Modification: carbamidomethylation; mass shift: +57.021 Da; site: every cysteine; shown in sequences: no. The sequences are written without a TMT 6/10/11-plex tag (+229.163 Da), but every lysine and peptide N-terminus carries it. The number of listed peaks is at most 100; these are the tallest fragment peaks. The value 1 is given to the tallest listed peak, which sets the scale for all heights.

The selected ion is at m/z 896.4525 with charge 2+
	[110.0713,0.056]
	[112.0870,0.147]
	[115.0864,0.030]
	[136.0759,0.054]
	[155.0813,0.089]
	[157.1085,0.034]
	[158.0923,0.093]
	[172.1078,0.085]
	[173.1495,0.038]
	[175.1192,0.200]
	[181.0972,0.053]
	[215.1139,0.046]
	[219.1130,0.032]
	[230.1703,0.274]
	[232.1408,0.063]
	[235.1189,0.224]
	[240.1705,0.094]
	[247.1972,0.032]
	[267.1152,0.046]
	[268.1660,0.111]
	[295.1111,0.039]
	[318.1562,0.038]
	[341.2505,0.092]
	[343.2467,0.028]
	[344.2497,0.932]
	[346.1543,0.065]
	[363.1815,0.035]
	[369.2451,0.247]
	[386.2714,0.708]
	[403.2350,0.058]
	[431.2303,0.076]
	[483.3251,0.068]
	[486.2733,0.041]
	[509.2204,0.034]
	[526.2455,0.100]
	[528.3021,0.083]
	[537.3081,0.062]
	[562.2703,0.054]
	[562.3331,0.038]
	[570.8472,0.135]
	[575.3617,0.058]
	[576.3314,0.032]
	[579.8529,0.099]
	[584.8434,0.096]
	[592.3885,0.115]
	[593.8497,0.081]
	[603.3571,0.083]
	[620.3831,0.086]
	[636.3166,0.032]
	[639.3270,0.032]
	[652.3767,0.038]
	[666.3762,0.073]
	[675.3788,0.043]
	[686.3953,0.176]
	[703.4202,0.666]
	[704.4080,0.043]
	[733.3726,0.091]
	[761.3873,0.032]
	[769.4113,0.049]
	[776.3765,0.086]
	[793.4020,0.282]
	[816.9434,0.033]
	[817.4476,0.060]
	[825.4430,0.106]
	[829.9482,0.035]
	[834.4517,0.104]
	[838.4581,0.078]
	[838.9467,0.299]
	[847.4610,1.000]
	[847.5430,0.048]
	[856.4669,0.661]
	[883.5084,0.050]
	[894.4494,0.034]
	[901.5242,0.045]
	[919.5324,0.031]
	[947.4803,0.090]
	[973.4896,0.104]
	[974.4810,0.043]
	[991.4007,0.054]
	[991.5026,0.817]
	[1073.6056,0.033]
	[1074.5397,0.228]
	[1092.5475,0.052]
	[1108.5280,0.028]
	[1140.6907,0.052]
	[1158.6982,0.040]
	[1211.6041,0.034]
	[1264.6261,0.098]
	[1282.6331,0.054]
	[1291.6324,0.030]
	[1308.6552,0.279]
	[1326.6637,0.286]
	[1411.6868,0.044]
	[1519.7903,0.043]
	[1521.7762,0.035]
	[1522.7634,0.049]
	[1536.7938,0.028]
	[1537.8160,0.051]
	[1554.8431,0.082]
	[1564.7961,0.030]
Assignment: RPHT[Phospho]PTPGIYMGR
P(correct): 99%
Molecular formula: C73[13C]4H124N22[15N]O22PS; Source protein: Transformer-2 protein homolog beta (TRA2B, P62995); Protein positions: 198-210
Annotation:
Imm-H 110.0713
Imm-R-NH3 112.0870
Imm-Y 136.0759
PG internal 155.0813
y(1)-H2O+ 157.1085
y(1)-NH3+ 158.0923
y(1)+ 175.1192
y(2)-NH3+ 215.1139
tag ion 230.1703
y(2)+ 232.1408
PH internal 235.1189
YM-CO internal 267.1152
PGI internal 268.1660
YM internal 295.1111
y(3)-NH3+ 346.1543
y(3)+ 363.1815
b(1)+ 386.2714
PGIY internal 431.2303
b(2)+ 483.3251
y(4)-NH3+ 509.2204
y(4)+ 526.2455
b(8)-H3PO4++ 528.3021
PGIYM internal 562.2703
b(9)-H3PO4++ 584.8434
a(3)+ 592.3885
b(3)-NH3+ 603.3571
b(3)+ 620.3831
y(5)+ 639.3270
b(10)-H3PO4++ 666.3762
b(4)-H3PO4+ 703.4202
y(7)-NH3+ 776.3765
y(7)+ 793.4020
precursor-H3PO4++ 847.4610
y(8)+ 894.4494
b(6)-H3PO4+ 901.5242
y(9)-H2O+ 973.4896
y(9)-NH3+ 974.4810
y(9)+ 991.5026
y(10)-H3PO4+ 1074.5397
y(11)-H3PO4+ 1211.6041
y(12)-H3PO4+ 1308.6552

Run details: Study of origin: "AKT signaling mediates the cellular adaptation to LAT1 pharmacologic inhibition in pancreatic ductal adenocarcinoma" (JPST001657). The origin of the sample is Homo sapiens. Digest: trypsin. MS instrument: Q Exactive.